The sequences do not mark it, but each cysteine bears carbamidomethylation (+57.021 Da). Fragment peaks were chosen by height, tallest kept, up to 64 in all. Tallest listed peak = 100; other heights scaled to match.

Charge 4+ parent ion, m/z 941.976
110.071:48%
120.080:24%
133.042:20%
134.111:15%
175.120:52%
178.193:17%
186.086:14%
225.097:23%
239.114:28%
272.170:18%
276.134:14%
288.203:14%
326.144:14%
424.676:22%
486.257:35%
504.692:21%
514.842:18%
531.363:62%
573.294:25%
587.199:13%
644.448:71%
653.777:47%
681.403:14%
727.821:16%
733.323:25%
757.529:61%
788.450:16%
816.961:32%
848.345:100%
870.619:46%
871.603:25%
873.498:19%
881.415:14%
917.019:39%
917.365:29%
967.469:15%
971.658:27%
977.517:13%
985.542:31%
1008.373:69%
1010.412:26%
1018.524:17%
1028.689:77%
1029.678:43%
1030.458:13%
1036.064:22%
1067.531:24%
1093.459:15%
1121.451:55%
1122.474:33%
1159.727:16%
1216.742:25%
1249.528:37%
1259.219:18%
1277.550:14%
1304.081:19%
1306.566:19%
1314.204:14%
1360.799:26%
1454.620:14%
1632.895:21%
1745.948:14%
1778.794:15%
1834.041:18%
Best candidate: K(+28.03)EAESCDCLQGFQLTHSLGGGTGSGMGTLLISK(+28.03)IR
Assignment confidence: 85%
Elemental formula: C159H266N46O53S3
Backbone bonds with an ion: 25 of 34
Ions assigned: imm H = 110.071 | imm F = 120.080 | imm C(cam) = 133.042 | y1 = 175.120 | int(QG) = 186.086 | int(HS) = 225.097 | int(TH) = 239.114 | int(FQ) = 276.134 | y2 = 288.203 | int(THS) = 326.144 | b7(2+) = 424.676 | b4 = 486.257 | b8(2+) = 504.692 | y9(2+) = 514.842 | y4 = 531.363 | b5 = 573.294 | y5 = 644.448 | b11(2+) = 653.777 | b6 = 733.323 | y6 = 757.529 | y16(2+) = 788.450 | y17(2+) = 816.961 | b7 = 848.345 | y7 = 870.619 | y18(2+) = 873.498 | y19(2+) = 917.019 | y8 = 971.658 | y20(2+) = 985.542 | b8 = 1008.373 | y9 = 1028.689 | y21(2+) = 1036.064 | b9 = 1121.451 | y10 = 1159.727 | y11 = 1216.742 | b10 = 1249.528 | b11 = 1306.566 | y26-NH3(2+) = 1314.204 | y13 = 1360.799 | y17 = 1632.895 | b15-NH3 = 1778.794

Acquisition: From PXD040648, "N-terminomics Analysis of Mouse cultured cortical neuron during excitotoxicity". The sample material stems from Mus musculus. enzyme=trypsin. Fragment spectra were generated by HCD and measured on LTQ Orbitrap.